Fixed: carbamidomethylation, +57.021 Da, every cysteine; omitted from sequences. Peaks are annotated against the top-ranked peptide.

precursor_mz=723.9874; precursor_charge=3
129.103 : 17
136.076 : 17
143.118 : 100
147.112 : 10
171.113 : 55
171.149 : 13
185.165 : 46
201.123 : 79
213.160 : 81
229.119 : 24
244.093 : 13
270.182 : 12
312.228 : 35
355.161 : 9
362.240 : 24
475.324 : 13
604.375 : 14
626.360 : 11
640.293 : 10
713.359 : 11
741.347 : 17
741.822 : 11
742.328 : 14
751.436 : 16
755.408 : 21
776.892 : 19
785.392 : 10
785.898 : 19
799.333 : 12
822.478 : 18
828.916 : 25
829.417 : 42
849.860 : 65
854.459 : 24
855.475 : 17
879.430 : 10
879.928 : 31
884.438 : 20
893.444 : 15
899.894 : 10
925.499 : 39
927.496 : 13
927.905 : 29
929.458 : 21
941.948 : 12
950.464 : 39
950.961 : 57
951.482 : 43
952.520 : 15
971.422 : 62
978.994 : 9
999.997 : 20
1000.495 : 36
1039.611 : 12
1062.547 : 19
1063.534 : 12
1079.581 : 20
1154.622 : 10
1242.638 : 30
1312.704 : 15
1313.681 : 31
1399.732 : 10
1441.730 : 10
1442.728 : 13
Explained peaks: a2 = 201.123; b2 = 229.119; b4-H2O = 355.161; y5 = 640.293; y6 = 741.347; y12++ = 741.822; y12++ iso1 = 742.328; y13++ = 799.333; y14++ = 849.860; y16++ = 927.905; y17++ = 971.422
Proposed sequence: DLSGVTDCMEHALTACHPR
Reliability: 90%
Molecular formula: C87H140N28O31S3
Mass error: +0.1 ppm
Protein: Retinol dehydrogenase 16 (Rdh16, O54909)
Residues: 260-278
Precursor neutral mass: 2168.940 Da
Apparently also in the isolation window: GIVDQSQQAYQEAFEISKK/3 at m/z 723.70, with y1 = 147.112; b2 = 171.113; b3 = 270.182; y3 = 362.240; y4 = 475.324; y6 = 751.436; y10 = 1242.638; y11 = 1313.681; y12 = 1441.730

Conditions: The sample comes from Mus musculus. Recorded for this sample: material: kidney; time: adult; extract: 80S ribosome (monosome) proteins. Digest: trypsin. Instrument used: Orbitrap Fusion Lumos. Fragmentation used: HCD.